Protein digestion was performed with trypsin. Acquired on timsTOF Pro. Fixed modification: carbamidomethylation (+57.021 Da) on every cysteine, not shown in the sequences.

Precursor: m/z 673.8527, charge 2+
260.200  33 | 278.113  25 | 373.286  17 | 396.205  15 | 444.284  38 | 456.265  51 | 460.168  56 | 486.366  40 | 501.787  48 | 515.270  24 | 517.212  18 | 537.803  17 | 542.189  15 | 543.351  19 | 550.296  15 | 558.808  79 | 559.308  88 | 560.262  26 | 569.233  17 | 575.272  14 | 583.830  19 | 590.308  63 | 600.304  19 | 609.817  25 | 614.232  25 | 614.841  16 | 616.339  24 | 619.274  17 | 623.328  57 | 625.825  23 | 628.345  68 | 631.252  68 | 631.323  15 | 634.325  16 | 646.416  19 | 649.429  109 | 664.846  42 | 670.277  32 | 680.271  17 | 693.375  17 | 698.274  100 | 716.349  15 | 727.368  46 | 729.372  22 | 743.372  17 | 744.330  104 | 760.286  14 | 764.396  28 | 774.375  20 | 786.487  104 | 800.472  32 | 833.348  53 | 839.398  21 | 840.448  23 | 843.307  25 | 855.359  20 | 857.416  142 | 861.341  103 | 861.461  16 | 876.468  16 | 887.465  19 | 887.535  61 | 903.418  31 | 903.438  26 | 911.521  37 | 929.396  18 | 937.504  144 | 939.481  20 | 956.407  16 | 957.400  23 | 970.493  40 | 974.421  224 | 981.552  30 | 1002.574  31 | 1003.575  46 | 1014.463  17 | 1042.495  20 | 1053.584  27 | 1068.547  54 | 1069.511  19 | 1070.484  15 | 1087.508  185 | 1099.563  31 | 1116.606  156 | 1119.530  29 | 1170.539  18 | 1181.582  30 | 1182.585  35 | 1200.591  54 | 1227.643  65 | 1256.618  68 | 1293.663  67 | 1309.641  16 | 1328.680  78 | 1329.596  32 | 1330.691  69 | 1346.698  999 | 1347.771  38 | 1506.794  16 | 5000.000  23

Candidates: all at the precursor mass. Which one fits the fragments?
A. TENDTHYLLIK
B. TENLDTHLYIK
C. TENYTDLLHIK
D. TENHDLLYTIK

Candidate A, TENDTHYLLIK.

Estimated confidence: very high
Peak assignments:
260.20: y2+
373.29: y3+
486.37: y4+
649.43: y5+
786.49: y6+
887.54: y7+
501.79: y8++
1116.61: y9+
558.81: y9++
623.33: y10++
460.17: b4+
698.27: b6+
861.34: b7+
974.42: b8+
1087.51: b9+
1200.59: b10+
550.30: y9-NH3++
1227.64: y10-H2O+
680.27: b6-H2O+
956.41: b8-H2O+
957.40: b8-NH3+
1070.48: b9-NH3+
1182.59: b10-H2O+
670.28: a6+
833.35: a7+
664.85: prec-H2O++
1346.70: prec+
559.31: y9++ isotope